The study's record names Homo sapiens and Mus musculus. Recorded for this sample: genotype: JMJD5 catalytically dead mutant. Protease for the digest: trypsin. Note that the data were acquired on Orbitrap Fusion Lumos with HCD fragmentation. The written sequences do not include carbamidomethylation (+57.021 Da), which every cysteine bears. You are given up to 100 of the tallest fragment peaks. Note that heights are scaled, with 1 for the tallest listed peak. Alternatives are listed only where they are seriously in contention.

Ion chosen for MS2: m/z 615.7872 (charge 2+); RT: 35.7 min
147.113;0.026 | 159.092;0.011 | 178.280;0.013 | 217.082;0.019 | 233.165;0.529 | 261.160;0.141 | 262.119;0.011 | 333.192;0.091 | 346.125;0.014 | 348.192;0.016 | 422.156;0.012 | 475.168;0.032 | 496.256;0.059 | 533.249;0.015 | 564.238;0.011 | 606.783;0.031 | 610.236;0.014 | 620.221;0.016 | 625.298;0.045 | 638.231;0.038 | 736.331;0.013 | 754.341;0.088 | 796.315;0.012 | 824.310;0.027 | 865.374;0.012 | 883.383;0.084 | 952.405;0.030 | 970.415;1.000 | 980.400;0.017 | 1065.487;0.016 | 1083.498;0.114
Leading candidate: FLSEEEYWK [confident]
Modifications: none; Calculated monoisotopic mass: 1229.5605 Da; Matched intensity: 94%; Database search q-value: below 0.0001; Neutral mass: 1229.560 Da; Residues the ladder does not order: none
Assigned peaks: y7 = 970.415 | a2 = 233.165 | b2 = 261.160 | y8 = 1083.498 | y2 = 333.192 | y5 = 754.341 | y6 = 883.383 | y3 = 496.256 | y4 = 625.298 | internal SEEE = 475.168 | prec-H2O++ = 606.783 | y7-H2O = 952.405 | y1 = 147.113 | internal SE = 217.082 | b3 = 348.192 | y8-H2O = 1065.487 | y8-H2O++ = 533.249 | internal SEE = 346.125 | y5-H2O = 736.331 | y6-H2O = 865.374 | internal EEY = 422.156 | imm. W = 159.092